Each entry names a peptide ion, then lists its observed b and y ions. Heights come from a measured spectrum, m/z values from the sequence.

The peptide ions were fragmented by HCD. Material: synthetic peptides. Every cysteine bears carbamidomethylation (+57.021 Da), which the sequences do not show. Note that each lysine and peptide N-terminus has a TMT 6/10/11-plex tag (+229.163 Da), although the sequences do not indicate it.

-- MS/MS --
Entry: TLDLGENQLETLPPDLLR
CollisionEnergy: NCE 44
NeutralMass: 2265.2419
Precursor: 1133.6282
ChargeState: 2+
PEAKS
175.119(470) (y1)
288.203(80) (y2)
331.218(400) (b1)
401.287(639) (y3)
444.302(160) (b2)
516.314(40) (y4)
559.329(999) (b3)
613.367(60) (y5)
672.413(170) (b4)
710.420(350) (y6)
729.434(180) (b5)
823.504(50) (y7)
858.477(210) (b6)
924.551(100) (y8)
972.520(140) (b7)
1053.594(30) (y9)
1100.578(140) (b8)
1166.678(30) (y10)
1213.663(40) (b9)
1294.737(10) (y11)
1342.705(40) (b10)
1408.779(40) (y12)
1443.753(10) (b11)
1594.844(20) (y14)
1707.928(40) (y15)

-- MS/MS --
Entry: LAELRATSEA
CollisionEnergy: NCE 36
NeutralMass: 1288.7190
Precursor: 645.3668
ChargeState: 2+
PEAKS
219.098(70) (y2)
306.130(70) (y3)
343.254(579) (b1)
406.763(350) (b5²⁺)
407.177(30) (y4)
414.291(370) (b2)
442.282(40) (b6²⁺)
492.806(60) (b7²⁺)
536.322(50) (b8²⁺)
543.334(999) (b3)
600.843(460) (b9²⁺)
634.315(50) (y6)
656.418(250) (b4)
747.400(619) (y7)
876.442(130) (y8)
947.479(400) (y9)

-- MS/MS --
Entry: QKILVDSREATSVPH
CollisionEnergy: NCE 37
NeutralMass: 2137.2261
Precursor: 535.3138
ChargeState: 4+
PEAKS
156.077(589) (y1)
253.130(619) (y2)
358.247(70) (b2²⁺)
414.789(120) (b3²⁺)
466.966(10) (b8³⁺)
471.331(160) (b4²⁺)
492.249(220) (y9²⁺)
509.980(20) (b9³⁺)
520.865(70) (b5²⁺)
533.659(30) (b10³⁺)
567.342(120) (b11³⁺)
578.379(999) (b6²⁺)
596.352(849) (b12³⁺)
621.895(20) (b7²⁺)
629.375(330) (b13³⁺)
661.726(20) (b14³⁺)
850.509(30) (b11²⁺)
894.025(150) (b12²⁺)
943.559(10) (b13²⁺)